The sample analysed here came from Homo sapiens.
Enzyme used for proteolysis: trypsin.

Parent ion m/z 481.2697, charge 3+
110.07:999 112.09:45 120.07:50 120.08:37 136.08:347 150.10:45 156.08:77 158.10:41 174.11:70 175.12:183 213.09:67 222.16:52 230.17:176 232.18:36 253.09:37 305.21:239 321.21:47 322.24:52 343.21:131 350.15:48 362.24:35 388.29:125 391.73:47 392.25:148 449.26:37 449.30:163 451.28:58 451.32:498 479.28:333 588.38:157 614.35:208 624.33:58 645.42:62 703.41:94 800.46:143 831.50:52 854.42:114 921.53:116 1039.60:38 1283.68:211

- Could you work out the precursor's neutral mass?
  1440.787 Da. Working: subtract the proton mass 1.00728 from the m/z, then multiply by 3.

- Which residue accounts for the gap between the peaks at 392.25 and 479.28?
  The separation is 87.03, consistent with serine (S) at residue mass 87.03.

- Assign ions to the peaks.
  y1+ at 451.32, y2+ at 588.38, y3+ at 703.41, y4+ at 800.46, b1+ at 392.25, b2+ at 479.28, b5+ at 854.42, y4-H2O++ at 391.73, b3-H2O+ at 624.33, a2+ at 451.28, a3+ at 614.35, internal-PD at 213.09, internal-DH at 253.09, internal-PDH at 350.15, imm H at 110.07, imm Y at 136.08, tag ion at 305.21

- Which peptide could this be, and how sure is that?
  {"(+304.21)-SSYPDHK(+304.21)": "confident, 99%"}

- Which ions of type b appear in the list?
  b1, b2 and b5.

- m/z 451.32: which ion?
  It is y1+ at m/z 451.32: the last residue (K), charge 1+.